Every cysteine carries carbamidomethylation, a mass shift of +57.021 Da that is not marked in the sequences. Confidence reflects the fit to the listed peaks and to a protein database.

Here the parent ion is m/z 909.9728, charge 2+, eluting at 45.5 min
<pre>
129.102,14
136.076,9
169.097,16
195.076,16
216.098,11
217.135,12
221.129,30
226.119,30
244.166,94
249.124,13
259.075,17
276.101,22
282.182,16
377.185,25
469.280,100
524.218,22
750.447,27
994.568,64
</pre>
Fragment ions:
  469.28 y4
  244.17 y2
  994.57 y9
  226.12 internal-PQ
  221.13 a2
  750.45 y7
  377.19 b3
  524.22 b4
  276.10 internal-QM[+15.9949]
  282.18 internal-PAL
  169.10 internal-PA
  129.10 y1-H2O
  249.12 b2
Top hit: TFQM[+15.9949]VTTPFPALPQPK
Chance of being right: 90%
Chemical formula: C85H131N19O23S | Calculated monoisotopic mass: 1817.9386 Da | Explained intensity: 88% | Bond coverage: 7 of 15 | Protein match: BRD4-interacting chromatin-remodeling complex-associated protein (BICRA, Q9NZM4) | Protein positions: 942-957 | Observed mass: 1817.931 Da | Order taken from the database: T1-F2, V5-T7, P8-F9, P10-L12, P13-Q14, P15-K16

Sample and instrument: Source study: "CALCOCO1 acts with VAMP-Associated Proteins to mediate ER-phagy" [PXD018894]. The sample was sourced from Homo sapiens. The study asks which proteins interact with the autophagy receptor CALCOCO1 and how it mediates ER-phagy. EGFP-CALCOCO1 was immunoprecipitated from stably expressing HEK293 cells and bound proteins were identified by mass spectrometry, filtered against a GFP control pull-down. Conditions of this sample: strain: Flp-In T-REx HEK293; material: cell lysate; genotype: stable expression of EGFP-CALCOCO1; treatment: bait: EGFP-CALCOCO1; extract: GFP immunoprecipitate. Cleavage enzyme: trypsin. Setup: Q Exactive, HCD.